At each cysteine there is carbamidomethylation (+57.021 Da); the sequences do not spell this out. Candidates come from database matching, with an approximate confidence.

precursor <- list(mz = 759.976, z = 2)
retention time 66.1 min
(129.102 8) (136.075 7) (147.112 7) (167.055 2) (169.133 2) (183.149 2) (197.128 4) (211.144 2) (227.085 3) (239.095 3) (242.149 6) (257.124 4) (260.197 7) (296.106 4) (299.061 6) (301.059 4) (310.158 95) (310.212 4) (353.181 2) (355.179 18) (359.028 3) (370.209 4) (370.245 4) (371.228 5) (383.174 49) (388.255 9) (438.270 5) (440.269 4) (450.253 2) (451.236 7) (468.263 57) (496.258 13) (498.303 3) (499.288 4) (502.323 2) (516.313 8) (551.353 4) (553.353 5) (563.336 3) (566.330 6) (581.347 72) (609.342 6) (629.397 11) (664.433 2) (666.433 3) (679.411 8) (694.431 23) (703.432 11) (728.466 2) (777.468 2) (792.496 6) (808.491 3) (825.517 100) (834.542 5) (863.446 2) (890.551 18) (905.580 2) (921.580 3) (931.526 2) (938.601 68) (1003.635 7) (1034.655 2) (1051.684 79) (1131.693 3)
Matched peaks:
  147.112 y1
  260.197 y2
  388.255 y3
  516.313 y4
  629.397 y5
  728.466 y6
  825.517 y7
  938.601 y8
  1051.684 y9
  703.432 y10(2+)
  468.263 b2
  581.347 b3
  694.431 b4
  890.551 b6
  1003.635 b7
  502.323 b7(2+)
  1131.693 b8
  129.102 y1-H2O
  370.245 y3-H2O
  371.228 y3-NH3
  498.303 y4-H2O
  499.288 y4-NH3
  808.491 y7-NH3
  921.580 y8-NH3
  1034.655 y9-NH3
  450.253 b2-H2O
  451.236 b2-NH3
  563.336 b3-H2O
  440.269 a2
  553.353 a3
  666.433 a4
  169.133 internal PV-CO
  183.149 internal LP-CO
  197.128 internal PV
  211.144 internal LP
  242.149 internal LQ
  257.124 internal QQ
  310.212 internal LPV
  370.209 internal LQQ
  438.270 internal PVLQ
  566.330 internal PVLQQ
  679.411 internal PVLQQL
What it could be:
1. LK(bio)ILPVLQQLK: very likely, 90%
Calculated monoisotopic mass: 1517.9367 Da | Intensity explained: 71% | Backbone bonds with an ion: 10 of 10 | Protein: LD30155p (lost, Q9VN21) | Residues: 258-268 | Neutral mass: 1517.937 Da | Residues the ladder does not order: none

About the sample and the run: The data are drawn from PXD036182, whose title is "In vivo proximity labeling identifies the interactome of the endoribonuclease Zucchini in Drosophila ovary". The specimen is from Drosophila melanogaster. Sample details: material: ovary; extract: streptavidin-enriched biotinylated peptides. The peptides come from proteins digested with trypsin. Acquired on Orbitrap Eclipse with HCD.